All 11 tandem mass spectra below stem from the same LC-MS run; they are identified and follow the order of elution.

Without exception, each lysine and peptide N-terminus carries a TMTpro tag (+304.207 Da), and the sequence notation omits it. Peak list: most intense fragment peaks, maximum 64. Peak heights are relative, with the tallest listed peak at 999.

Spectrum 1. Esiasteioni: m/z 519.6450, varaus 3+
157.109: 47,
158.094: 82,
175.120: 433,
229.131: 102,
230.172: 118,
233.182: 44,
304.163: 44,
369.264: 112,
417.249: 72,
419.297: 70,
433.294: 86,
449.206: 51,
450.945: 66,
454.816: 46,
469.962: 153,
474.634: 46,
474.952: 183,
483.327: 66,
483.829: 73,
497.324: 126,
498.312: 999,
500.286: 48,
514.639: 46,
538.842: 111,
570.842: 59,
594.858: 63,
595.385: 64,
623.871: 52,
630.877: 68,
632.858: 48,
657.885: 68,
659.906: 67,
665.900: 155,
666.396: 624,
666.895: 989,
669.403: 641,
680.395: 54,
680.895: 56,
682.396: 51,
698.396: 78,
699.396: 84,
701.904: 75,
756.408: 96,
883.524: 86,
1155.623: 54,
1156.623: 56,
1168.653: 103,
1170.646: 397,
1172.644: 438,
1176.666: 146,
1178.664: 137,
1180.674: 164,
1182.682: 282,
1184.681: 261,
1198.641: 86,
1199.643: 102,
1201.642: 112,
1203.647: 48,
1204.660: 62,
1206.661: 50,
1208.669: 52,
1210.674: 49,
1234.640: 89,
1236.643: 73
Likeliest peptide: KQQM(ox)LER
Conf.: fairly high
Chemical formula: C54[13C]14H119N15[15N]4O19S | Bond coverage: 6 of 6 | Measured neutral mass: 1555.913 Da | Order taken from the database: none
Interpreted peaks: 498.312 precursor-CH4SO+++, 175.120 y1, 497.324 b3++, 369.264 b1++, 756.408 y6-CH4SO, 433.294 b2++, 158.094 y1-NH3, 417.249 y3, 570.842 b4++, 500.286 y4-CH4SO, 157.109 y1-H2O, 304.163 y2

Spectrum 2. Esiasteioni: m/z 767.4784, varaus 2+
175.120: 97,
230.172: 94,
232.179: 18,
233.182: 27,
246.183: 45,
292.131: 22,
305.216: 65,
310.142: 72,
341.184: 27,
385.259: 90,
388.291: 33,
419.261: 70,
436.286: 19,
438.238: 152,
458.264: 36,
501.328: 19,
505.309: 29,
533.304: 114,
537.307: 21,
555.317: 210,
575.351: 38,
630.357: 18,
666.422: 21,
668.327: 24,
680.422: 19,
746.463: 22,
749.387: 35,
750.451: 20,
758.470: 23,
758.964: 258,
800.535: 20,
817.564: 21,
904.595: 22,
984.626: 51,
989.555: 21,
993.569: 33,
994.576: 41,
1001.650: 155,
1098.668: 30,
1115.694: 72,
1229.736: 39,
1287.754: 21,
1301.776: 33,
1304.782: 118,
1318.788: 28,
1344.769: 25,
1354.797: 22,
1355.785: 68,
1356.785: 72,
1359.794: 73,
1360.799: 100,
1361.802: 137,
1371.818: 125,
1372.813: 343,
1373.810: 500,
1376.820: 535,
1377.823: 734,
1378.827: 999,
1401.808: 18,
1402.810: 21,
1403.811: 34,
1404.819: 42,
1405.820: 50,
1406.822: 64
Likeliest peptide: NNPSKPLR
Conf.: high
Chemical formula: C55[13C]14H118N16[15N]4O18 | Bond coverage: 6 of 7 | Measured neutral mass: 1532.942 Da | Order taken from the database: P6-L7
Interpreted peaks: 758.964 precursor-NH3++, 1001.650 y6, 533.304 b2, 175.120 y1, 385.259 y3, 1115.694 y7, 419.261 b1, 305.216 tag ion, 984.626 y6-NH3, 575.351 b5++, 1098.668 y7-NH3, 505.309 a2, 758.470 precursor-H2O++, 904.595 y5, 817.564 y4, 800.535 y4-NH3, 501.328 y6++, 680.422 b7++, 630.357 b3

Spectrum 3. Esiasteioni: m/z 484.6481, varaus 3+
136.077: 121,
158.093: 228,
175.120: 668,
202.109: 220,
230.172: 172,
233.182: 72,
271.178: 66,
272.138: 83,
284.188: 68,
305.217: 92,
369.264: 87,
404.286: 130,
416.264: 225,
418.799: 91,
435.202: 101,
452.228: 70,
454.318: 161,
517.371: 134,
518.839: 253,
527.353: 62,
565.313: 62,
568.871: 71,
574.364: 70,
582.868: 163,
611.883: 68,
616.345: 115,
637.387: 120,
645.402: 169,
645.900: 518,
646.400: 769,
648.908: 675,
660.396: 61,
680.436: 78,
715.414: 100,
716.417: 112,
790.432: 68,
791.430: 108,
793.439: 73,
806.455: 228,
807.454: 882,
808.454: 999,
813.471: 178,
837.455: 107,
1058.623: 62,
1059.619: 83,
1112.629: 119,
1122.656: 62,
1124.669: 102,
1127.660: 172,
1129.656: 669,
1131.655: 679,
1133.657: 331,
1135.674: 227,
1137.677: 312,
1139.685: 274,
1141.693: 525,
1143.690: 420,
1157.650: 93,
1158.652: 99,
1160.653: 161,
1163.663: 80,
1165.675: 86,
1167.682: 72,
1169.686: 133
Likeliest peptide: KVAEQLR
Conf.: high
Chemical formula: C52[13C]14H116N14[15N]4O17 | Bond coverage: 6 of 6 | Measured neutral mass: 1450.922 Da | Order taken from the database: none
Interpreted peaks: 175.120 y1, 518.839 b4++, 158.093 y1-NH3, 416.264 y3, 582.868 b5++, 454.318 b3++, 616.345 y5, 715.414 y6, 305.217 tag ion, 418.799 b2++, 369.264 b1++, 271.178 y2-NH3

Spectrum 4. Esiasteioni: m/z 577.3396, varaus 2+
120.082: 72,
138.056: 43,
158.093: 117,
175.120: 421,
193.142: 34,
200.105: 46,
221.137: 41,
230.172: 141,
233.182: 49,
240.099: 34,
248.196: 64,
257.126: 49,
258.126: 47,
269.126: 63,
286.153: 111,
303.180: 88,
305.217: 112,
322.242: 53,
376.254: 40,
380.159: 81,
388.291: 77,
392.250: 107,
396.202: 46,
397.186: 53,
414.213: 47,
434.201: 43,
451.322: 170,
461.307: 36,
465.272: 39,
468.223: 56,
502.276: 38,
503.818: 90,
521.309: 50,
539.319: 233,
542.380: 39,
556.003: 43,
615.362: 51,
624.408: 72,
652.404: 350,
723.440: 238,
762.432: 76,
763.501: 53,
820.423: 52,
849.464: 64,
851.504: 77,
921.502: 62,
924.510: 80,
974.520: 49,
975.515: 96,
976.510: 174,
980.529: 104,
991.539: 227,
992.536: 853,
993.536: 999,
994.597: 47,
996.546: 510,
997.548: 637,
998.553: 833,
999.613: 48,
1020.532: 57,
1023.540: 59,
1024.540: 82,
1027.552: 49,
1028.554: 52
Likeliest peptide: SFLAQQR
Conf.: high
Chemical formula: C45[13C]7H85N13[15N]2O14 | Bond coverage: 6 of 6 | Measured neutral mass: 1152.665 Da | Order taken from the database: none
Interpreted peaks: 175.120 y1, 652.404 b3, 723.440 b4, 539.319 b2, 158.093 y1-NH3, 305.217 tag ion, 286.153 y2-NH3, 392.250 b1, 303.180 y2, 851.504 b5, 762.432 y6, 624.408 a3, 120.082 F immonium, 615.362 y5, 521.309 b2-H2O, 414.213 y3-NH3, 502.276 y4

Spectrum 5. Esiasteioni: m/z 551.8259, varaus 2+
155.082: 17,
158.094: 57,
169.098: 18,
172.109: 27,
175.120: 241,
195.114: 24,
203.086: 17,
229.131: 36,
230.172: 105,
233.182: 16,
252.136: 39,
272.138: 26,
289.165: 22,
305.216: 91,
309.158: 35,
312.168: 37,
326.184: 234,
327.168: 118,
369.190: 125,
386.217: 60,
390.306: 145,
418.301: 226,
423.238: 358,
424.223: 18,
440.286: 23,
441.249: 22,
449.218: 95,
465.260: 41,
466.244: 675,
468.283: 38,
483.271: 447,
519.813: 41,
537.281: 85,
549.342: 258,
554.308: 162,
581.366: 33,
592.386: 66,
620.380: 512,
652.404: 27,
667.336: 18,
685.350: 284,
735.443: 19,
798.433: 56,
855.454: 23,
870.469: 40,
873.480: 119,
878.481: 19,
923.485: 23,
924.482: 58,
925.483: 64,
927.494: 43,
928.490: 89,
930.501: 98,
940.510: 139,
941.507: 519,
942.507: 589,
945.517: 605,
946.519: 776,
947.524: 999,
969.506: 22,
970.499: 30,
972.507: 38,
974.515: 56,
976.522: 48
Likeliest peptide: IMAPPGGR
Conf.: high
Chemical formula: C42[13C]7H84N12[15N]2O12S | Bond coverage: 6 of 7 | Measured neutral mass: 1101.637 Da | Order taken from the database: none
Interpreted peaks: 466.244 y5-NH3, 620.380 b3, 483.271 y5, 685.350 y7, 549.342 b2, 175.120 y1, 418.301 b1, 554.308 y6, 390.306 a1, 369.190 y4-NH3, 305.216 tag ion, 537.281 y6-NH3, 592.386 a3, 386.217 y4, 158.094 y1-NH3, 252.136 PPG internal, 309.158 PPGG internal, 272.138 y3-NH3, 289.165 y3

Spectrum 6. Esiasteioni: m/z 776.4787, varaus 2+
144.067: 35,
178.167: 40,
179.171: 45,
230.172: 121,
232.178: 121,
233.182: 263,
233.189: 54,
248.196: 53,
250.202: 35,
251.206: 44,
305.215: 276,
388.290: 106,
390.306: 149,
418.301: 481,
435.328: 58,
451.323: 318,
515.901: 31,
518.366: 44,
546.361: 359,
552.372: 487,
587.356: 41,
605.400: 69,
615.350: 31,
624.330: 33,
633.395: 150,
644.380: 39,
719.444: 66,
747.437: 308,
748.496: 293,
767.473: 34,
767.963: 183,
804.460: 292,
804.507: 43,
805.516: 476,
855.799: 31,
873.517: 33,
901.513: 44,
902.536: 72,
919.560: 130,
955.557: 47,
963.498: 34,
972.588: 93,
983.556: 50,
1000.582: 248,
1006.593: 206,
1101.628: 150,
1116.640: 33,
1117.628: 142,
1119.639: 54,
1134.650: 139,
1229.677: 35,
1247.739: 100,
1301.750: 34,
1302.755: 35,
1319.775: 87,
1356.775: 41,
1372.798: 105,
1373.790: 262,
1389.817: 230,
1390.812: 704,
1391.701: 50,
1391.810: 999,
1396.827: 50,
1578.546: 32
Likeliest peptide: LQSNGPVTK
Conf.: high
Chemical formula: C56[13C]14H120N14[15N]4O20 | Bond coverage: 8 of 8 | Measured neutral mass: 1550.943 Da | Order taken from the database: none
Interpreted peaks: 552.372 y2, 418.301 b1, 805.516 y5, 546.361 b2, 451.323 y1, 747.437 b4, 748.496 y4, 804.460 b5, 305.215 tag ion, 1000.582 b7, 1006.593 y7, 767.963 precursor-NH3++, 1101.628 b8, 633.395 b3, 390.306 a1, 1117.628 y8-NH3, 1134.650 y8, 919.560 y6, 972.588 a7, 902.536 y6-NH3, 605.400 a3, 719.444 a4, 983.556 b7-NH3, 518.366 a2, 901.513 b6, 767.473 precursor-H2O++, 1116.640 y8-H2O, 873.517 a6

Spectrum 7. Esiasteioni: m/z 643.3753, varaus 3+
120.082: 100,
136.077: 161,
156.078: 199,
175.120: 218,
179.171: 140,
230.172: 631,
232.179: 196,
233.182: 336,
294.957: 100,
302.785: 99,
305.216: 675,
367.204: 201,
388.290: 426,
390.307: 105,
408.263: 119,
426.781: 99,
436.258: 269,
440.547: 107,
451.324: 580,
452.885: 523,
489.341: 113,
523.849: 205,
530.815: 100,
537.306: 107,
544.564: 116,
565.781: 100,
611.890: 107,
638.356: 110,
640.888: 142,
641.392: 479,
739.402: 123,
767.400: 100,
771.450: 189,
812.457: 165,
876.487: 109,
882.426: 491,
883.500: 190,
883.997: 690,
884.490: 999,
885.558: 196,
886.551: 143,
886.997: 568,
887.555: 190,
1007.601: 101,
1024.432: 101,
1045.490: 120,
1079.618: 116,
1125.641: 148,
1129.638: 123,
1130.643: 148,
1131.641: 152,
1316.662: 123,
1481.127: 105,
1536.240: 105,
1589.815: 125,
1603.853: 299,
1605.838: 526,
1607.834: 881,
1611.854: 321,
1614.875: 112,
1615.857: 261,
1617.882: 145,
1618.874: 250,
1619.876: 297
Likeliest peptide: MTTEDYKK
Conf.: high
Chemical formula: C67[13C]21H145N13[15N]6O25S | Bond coverage: 7 of 7 | Measured neutral mass: 1927.104 Da | Order taken from the database: none
Interpreted peaks: 305.216 tag ion, 451.324 y1, 882.426 b5, 436.258 b1, 523.849 y3++, 136.077 Y immonium, 739.402 b7++, 1045.490 b6, 408.263 a1, 638.356 b3, 537.306 b2, 767.400 b4

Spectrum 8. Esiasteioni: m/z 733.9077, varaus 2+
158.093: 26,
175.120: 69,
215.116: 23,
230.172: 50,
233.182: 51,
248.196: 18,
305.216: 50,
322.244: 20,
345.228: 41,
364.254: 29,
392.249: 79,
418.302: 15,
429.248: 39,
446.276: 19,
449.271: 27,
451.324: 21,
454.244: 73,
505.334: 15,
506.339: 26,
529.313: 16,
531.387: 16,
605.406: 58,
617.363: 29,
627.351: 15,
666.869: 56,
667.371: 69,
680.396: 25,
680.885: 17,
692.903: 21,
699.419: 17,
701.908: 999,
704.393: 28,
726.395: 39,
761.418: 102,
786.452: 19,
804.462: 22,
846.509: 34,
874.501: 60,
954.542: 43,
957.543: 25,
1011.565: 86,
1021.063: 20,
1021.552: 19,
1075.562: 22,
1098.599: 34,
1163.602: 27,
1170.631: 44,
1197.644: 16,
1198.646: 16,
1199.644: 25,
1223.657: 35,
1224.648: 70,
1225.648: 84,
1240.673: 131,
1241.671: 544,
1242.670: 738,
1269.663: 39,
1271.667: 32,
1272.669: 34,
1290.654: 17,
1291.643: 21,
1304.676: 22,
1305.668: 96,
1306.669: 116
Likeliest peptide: SGPASGLM(ox)TLGR
Conf.: fairly high
Chemical formula: C55[13C]7H108N16[15N]2O20S | Bond coverage: 9 of 11 | Measured neutral mass: 1465.801 Da | Order taken from the database: P3-A4, L10-G11
Interpreted peaks: 701.908 precursor-CH4SO++, 761.418 b6, 1011.565 y11-CH4SO, 392.249 b1, 175.120 y1, 874.501 b7, 305.216 tag ion, 954.542 y10-CH4SO, 345.228 y3, 429.248 y4-NH3, 846.509 a7, 364.254 a1, 617.363 b4, 704.393 b5, 449.271 b2, 158.093 y1-NH3, 957.543 b8-CH4SO, 215.116 y2-NH3, 1075.562 y11, 446.276 y4, 786.452 y8-CH4SO, 699.419 y7-CH4SO, 529.313 y5-CH4SO

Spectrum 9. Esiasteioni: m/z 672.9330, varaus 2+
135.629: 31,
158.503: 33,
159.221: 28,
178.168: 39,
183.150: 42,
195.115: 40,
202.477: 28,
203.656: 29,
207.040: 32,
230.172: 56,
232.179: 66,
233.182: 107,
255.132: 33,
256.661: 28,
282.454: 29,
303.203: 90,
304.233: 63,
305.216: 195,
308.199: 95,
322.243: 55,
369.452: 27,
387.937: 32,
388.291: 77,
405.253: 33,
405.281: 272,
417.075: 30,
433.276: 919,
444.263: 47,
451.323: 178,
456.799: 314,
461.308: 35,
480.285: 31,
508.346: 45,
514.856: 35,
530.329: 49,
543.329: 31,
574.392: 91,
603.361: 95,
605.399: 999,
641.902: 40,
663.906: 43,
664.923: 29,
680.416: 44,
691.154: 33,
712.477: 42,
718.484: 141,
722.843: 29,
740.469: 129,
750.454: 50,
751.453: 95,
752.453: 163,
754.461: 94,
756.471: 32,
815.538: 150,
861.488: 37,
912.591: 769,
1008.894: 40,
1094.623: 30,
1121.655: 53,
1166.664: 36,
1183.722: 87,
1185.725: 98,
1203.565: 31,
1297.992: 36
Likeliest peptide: QPPLPGK
Conf.: high
Chemical formula: C50[13C]14H107N11[15N]4O15 | Bond coverage: 6 of 6 | Measured neutral mass: 1343.851 Da | Order taken from the database: none
Interpreted peaks: 605.399 y3, 433.276 b1, 912.591 y6, 456.799 y6++, 405.281 a1, 305.216 tag ion, 451.323 y1, 815.538 y5, 718.484 y4, 740.469 b4, 308.199 PPL internal, 530.329 b2, 508.346 y2, 712.477 a4, 195.115 PP internal, 405.253 PPLP internal

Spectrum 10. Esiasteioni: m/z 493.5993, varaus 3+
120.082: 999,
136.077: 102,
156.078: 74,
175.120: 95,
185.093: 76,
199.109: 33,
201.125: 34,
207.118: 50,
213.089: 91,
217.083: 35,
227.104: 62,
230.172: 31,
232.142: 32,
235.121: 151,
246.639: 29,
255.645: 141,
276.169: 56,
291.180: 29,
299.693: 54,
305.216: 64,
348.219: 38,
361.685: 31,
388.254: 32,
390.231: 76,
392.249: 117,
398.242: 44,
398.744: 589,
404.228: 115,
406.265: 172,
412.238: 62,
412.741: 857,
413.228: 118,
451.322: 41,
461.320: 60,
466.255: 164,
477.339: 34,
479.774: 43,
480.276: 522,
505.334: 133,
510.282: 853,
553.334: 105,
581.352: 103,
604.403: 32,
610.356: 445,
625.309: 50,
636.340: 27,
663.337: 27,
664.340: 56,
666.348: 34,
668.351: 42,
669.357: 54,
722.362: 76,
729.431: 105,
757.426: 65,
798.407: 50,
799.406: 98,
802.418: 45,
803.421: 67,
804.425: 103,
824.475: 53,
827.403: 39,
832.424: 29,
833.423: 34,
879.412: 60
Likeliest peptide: TFGFPDPHTR
Conf.: high
Chemical formula: C62[13C]7H100N16[15N]2O18 | Bond coverage: 9 of 9 | Measured neutral mass: 1477.776 Da | Order taken from the database: none
Interpreted peaks: 120.082 F immonium, 510.282 y4, 610.356 b3, 406.265 b1, 235.121 PH internal, 255.645 y4++, 413.228 y3, 553.334 b2, 729.431 a4, 175.120 y1, 213.089 PD internal, 722.362 y6, 185.093 PD-CO internal, 757.426 b4, 305.216 tag ion, 276.169 y2, 207.118 y3++, 625.309 y5, 361.685 y6++, 246.639 y4-H2O++

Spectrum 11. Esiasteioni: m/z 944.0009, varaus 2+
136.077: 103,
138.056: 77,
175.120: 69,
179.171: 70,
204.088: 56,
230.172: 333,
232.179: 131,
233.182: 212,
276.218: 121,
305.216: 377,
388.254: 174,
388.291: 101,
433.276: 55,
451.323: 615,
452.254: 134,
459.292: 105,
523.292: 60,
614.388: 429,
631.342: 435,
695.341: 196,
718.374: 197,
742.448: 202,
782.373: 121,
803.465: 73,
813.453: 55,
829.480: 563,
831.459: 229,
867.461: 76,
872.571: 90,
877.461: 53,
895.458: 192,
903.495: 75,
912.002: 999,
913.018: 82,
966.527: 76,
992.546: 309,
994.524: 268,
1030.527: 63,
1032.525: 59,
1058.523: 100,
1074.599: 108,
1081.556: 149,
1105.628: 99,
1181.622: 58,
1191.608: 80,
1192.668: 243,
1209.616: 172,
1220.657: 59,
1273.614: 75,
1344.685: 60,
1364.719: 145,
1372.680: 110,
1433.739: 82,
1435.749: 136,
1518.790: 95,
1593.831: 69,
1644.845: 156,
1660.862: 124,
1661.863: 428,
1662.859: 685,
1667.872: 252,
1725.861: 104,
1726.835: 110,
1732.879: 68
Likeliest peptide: M(ox)AGDSLYSQYK
Conf.: high
Chemical formula: C71[13C]14H133N15[15N]4O26S | Bond coverage: 9 of 10 | Measured neutral mass: 1885.987 Da | Order taken from the database: G3-D4
Interpreted peaks: 912.002 precursor-CH4SO++, 451.323 y1, 829.480 y4, 631.342 b4-CH4SO, 614.388 y2, 305.216 tag ion, 992.546 y5, 994.524 b7-CH4SO, 1192.668 y7, 831.459 b6-CH4SO, 742.448 y3, 718.374 y10++, 695.341 b4, 895.458 b6, 1209.616 b9-CH4SO, 1081.556 b8-CH4SO, 1364.719 y9, 1435.749 y10, 452.254 b1, 782.373 b5, 1372.680 b10-CH4SO, 459.292 b2-CH4SO, 136.077 Y immonium, 1058.523 b7, 1105.628 y6, 867.461 a6, 1273.614 b9, 1030.527 a7, 523.292 b2

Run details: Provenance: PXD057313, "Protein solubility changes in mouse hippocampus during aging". Sample species: Mus musculus. Sample details: run type: fraction series; material: hippocampus; fraction: 6. Protein cleavage by trypsin. The fragmentation method was HCD, and the measurements were made on Orbitrap Exploris 480.